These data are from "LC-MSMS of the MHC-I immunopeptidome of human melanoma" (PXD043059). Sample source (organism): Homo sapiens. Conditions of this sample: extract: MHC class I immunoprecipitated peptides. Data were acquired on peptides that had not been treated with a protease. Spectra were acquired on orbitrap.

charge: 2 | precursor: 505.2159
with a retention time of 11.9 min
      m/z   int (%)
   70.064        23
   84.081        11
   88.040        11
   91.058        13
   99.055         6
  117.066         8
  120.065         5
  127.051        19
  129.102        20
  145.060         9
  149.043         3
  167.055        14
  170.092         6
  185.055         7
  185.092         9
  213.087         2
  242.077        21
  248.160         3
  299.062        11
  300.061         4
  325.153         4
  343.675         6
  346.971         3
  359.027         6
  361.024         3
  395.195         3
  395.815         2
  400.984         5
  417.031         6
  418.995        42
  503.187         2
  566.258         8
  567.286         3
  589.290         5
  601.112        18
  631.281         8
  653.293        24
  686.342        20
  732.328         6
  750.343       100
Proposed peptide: GSDPSGNM[Oxidation]KT
Match confidence: very high, 99%
Formula: C38H64N12O18S; Monoisotopic mass: 1008.4182 Da; Intensity explained: 62%; Bond coverage: 7 of 9; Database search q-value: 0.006; Species: Homo sapiens; Order taken from the database: G1-S2, G6-N7
Matched peaks:
70.064: imm(P)
84.081: imm(K-NH3)
88.040: imm(D)
117.066: a2
120.065: y1
127.051: b2-H2O
145.060: b2
185.092: internal PS
213.087: internal DP
242.077: b3-H2O
248.160: y2
395.195: y3
503.187: internal PSGNM[Oxidation]
566.258: y5
589.290: y6-CH4SO
631.281: internal PSGNM[Oxidation]K
653.293: y6
686.342: y7-CH4SO
732.328: y7-H2O
750.343: y7